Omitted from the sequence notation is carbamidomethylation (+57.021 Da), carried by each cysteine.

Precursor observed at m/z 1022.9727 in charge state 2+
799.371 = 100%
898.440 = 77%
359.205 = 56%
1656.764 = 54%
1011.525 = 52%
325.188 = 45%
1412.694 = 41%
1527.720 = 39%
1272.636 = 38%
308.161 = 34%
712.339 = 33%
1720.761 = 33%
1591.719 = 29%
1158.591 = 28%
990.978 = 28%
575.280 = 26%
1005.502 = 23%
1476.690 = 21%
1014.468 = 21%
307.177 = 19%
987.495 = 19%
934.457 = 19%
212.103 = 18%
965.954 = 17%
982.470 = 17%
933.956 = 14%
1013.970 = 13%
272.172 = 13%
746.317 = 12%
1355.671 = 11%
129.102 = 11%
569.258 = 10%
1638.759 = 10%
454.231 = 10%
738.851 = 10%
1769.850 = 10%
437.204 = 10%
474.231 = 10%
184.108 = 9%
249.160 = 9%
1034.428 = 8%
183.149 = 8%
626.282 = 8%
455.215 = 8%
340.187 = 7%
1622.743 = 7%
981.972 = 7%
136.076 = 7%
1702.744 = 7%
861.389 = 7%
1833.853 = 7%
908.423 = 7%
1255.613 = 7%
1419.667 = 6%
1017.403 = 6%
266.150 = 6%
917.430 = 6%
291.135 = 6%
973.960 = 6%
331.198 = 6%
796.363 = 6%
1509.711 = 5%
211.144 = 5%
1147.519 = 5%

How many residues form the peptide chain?
18 residues in total.

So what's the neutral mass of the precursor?
The neutral mass is 2043.931 Da, from (m/z − 1.00728) × 2.

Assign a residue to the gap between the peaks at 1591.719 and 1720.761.
Observed difference: 129.042. Matching residue: glutamate (E). Residue mass: 129.043.

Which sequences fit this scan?
NPIEDGM[Oxidation]NFIVSHTDSPR 99%

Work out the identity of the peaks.
m/z 272.172: y2
m/z 359.205: y3
m/z 474.231: y4
m/z 575.280: y5
m/z 712.339: y6
m/z 799.371: y7
m/z 898.440: y8
m/z 1011.525: y9
m/z 1158.591: y10
m/z 1272.636: y11
m/z 1419.667: y12
m/z 1476.690: y13
m/z 738.851: y13(2+)
m/z 1591.719: y14
m/z 796.363: y14(2+)
m/z 1720.761: y15
m/z 1833.853: y16
m/z 917.430: y16(2+)
m/z 965.954: y17(2+)
m/z 212.103: b2
m/z 325.188: b3
m/z 454.231: b4
m/z 569.258: b5
m/z 626.282: b6
m/z 1034.428: b9
m/z 1147.519: b10
m/z 1255.613: y11-NH3
m/z 1355.671: y12-CH4SO
m/z 1412.694: y13-CH4SO
m/z 1527.720: y14-CH4SO
m/z 1656.764: y15-CH4SO
m/z 1702.744: y15-H2O
m/z 1769.850: y16-CH4SO
m/z 908.423: y16-H2O(2+)
m/z 933.956: y17-CH4SO(2+)
m/z 307.177: b3-H2O
m/z 308.161: b3-NH3
m/z 437.204: b4-NH3
m/z 1017.403: b9-NH3
m/z 1622.743: b15-CH4SO
m/z 184.108: a2
m/z 990.978: p-CH4SO(2+)
m/z 1013.970: p-H2O(2+)
m/z 1014.468: p-NH3(2+)
m/z 183.149: internal PI-CO
m/z 211.144: internal PI
m/z 340.187: internal PIE
m/z 455.215: internal PIED
m/z 934.457: y17-CH4SO(2+)+i

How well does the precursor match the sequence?
Taking 1022.9733 as the calculated m/z, the error equals -0.6 ppm.

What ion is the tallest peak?
The ion y7 accounts for m/z 799.371: the last 7 residues (SHTDSPR), charge 1+.

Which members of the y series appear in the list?
y2, y3, y4, y5, y6, y7, y8, y9, y10, y11, y12, y13, y14, y15, y16 and y17.